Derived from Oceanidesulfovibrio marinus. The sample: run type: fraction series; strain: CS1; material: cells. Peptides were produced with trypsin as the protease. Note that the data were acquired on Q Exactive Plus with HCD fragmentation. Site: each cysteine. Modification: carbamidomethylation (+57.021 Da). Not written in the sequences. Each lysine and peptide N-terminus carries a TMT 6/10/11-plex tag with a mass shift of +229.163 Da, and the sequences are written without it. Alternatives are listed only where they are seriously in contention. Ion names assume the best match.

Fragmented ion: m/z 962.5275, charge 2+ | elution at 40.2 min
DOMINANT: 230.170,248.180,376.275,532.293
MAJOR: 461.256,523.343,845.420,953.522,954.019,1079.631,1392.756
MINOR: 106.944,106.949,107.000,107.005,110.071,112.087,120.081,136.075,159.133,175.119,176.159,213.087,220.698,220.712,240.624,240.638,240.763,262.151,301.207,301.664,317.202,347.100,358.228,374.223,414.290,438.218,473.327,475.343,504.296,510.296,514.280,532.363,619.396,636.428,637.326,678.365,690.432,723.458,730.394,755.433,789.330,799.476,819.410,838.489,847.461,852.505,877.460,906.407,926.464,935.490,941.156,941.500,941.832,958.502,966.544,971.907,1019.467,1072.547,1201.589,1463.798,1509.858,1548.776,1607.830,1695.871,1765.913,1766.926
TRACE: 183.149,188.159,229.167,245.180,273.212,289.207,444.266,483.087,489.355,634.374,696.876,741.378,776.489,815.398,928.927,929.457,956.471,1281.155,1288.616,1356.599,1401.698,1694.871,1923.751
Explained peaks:
mz,ion
376.275,y1 +K
523.343,y2 +F
636.428,y3 +L
723.458,y4 +S
852.505,y5 +E
966.544,y6 +N
1079.631,y7 +L
1392.756,y10 +PTD
696.876,y10²⁺
1463.798,y11 +A
317.202,b1 +S
374.223,b2 +G
461.256,b3 +S
532.293,b4 +A
730.394,b6 +PT
845.420,b7 +D
958.502,b8 +L
1072.547,b9 +N
1201.589,b10 +E
1288.616,b11 +S
1401.698,b12 +L
1548.776,b13 +F
619.396,y3-NH3
514.280,b4-H2O
289.207,a1
504.296,a4
953.522,precursor-H2O²⁺
954.019,precursor-NH3²⁺
120.081,F immonium
230.170,intact tag
Matches:
* SGSAPTDLNESLFK [0.99]
Mods: only the fixed ones
Molecular formula: C79[13C]8H140N18[15N]2O28
Theoretical neutral mass: 1923.0355 Da
Backbone bonds with an ion: 12 of 13
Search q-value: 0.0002
Protein's organism: Oceanidesulfovibrio marinus
Measured neutral mass: 1923.040 Da
Residues the ladder does not order: P5-T6